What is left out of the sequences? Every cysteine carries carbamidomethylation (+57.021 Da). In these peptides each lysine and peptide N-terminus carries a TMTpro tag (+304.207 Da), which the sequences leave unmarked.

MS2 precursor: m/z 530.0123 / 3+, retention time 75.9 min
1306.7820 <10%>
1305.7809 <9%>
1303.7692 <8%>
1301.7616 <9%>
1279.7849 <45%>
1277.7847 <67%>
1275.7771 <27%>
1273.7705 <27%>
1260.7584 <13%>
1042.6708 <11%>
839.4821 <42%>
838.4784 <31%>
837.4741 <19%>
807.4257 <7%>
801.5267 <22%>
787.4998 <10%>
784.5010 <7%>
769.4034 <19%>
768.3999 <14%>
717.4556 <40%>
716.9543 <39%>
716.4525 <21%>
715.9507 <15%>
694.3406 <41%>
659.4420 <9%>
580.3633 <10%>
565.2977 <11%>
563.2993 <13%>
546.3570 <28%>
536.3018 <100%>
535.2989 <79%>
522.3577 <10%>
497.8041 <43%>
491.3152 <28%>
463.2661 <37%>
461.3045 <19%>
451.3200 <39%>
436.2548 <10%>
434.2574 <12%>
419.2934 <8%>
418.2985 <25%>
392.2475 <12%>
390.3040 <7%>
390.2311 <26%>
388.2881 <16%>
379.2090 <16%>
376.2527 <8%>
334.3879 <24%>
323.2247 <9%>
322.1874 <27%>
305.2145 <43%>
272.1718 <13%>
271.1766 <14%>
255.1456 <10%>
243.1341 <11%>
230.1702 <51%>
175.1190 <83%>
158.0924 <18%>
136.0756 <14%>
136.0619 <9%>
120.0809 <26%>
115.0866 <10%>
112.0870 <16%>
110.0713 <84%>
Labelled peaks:
- 175.1190: y1
- 272.1718: y2
- 801.5267: y4
- 1042.6708: y6
- 418.2985: b1
- 546.3570: b2
- 659.4420: b3
- 787.4998: b4
- 158.0924: y1-NH3
- 255.1456: y2-NH3
- 784.5010: y4-NH3
- 390.3040: a1
- 112.0870: Imm-R-NH3
- 305.2145: cleaved tag
Putative IDs: {"LQLQPKPR": "firm, 99%"}
Modifications: only the fixed ones | Monoisotopic mass: 1587.0117 Da | Precursor error: +2.1 ppm | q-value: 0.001 | From protein: Hydroxysteroid dehydrogenase-like protein 2 (HSDL2, Q6YN16) | Location: 299-306 | Organism: Homo sapiens | Precursor neutral mass: 1587.015 Da | Stretches of unproven order: P5-K6

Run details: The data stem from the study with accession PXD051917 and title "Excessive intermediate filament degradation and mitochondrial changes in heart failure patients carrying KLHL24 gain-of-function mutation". The sample under study is from Homo sapiens. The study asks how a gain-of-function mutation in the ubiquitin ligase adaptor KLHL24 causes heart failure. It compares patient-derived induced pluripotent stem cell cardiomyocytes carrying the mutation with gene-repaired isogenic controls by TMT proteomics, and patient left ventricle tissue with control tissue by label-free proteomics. Digest: trypsin. Setup: Orbitrap Exploris 480, HCD.